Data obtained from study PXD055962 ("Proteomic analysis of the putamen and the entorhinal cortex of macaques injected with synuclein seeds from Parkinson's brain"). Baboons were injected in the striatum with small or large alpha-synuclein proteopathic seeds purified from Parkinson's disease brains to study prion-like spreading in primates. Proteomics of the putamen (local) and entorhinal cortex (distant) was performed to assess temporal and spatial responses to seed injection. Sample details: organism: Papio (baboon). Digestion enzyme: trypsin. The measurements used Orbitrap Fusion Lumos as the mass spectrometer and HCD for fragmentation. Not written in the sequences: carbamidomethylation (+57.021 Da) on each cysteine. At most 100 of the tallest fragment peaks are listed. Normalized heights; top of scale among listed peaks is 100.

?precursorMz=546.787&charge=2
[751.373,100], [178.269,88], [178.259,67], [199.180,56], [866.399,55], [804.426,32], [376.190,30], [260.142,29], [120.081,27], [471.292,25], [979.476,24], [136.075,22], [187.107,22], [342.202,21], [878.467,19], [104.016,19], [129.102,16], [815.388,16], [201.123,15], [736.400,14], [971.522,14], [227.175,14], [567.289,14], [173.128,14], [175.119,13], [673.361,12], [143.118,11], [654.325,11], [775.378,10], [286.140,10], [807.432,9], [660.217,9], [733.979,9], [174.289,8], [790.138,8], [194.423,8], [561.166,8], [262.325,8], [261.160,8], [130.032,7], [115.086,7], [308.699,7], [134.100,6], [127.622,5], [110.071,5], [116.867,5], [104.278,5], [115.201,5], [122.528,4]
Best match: LLDPSSFTGR (0.99)
Modified residues: none; Chemical formula: C48H77N13O16; Calculated monoisotopic mass: 1091.5611 Da; Backbone bonds with an ion: 6 of 9; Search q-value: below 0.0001; Observed mass: 1091.559 Da; Order taken from the database: S6-G9
Assigned peaks:
y7 751.373
a2 199.180
y8 866.399
y7++ 376.190
Imm-F 120.081
y9 979.476
b3 342.202
b2 227.175
y5 567.289
y1 175.119
y6 654.325